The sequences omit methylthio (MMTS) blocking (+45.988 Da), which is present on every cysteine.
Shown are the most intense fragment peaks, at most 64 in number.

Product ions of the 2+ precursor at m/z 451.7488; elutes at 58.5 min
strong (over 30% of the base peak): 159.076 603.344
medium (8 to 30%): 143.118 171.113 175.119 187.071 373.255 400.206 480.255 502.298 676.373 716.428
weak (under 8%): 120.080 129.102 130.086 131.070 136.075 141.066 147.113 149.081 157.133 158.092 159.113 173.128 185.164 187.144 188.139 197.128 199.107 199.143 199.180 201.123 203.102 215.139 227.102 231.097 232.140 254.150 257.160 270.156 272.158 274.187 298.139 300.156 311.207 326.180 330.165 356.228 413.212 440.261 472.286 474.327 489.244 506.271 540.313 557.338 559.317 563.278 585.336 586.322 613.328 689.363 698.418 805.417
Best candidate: DAITEVVR
Match confidence: 99%
Formula: C38H67N11O14; Calculated monoisotopic mass: 901.4869 Da; Error: -4.3 ppm; Matched intensity: 58%; Backbone bonds with an ion: 6 of 7; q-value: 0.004; Observed mass: 901.483 Da
Assignments: 603.344 y_5+ | 159.076 a_2+ | 716.428 y_6+ | 502.298 y_4+ | 175.119 y_1+ | 187.071 b_2+ | 373.255 y_3+ | 330.165 internal-TEV | 257.160 y_2-NH3+ | 272.158 a_3+ | 215.139 internal-IT | 231.097 internal-TE | 187.144 internal-IT-CO | 274.187 y_2+ | 158.092 y_1-NH3+ | 197.128 internal-IT-H2O | 586.322 y_5-NH3+ | 356.228 y_3-NH3+ | 698.418 y_6-H2O+ | 585.336 y_5-H2O+ | 203.102 internal-TE-CO | 199.143 internal-VV | 300.156 b_3+

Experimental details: The sample analysed here came from Marchantia polymorpha. Digest: trypsin. Precursors were fragmented using HCD; instrument: Orbitrap Exploris 480.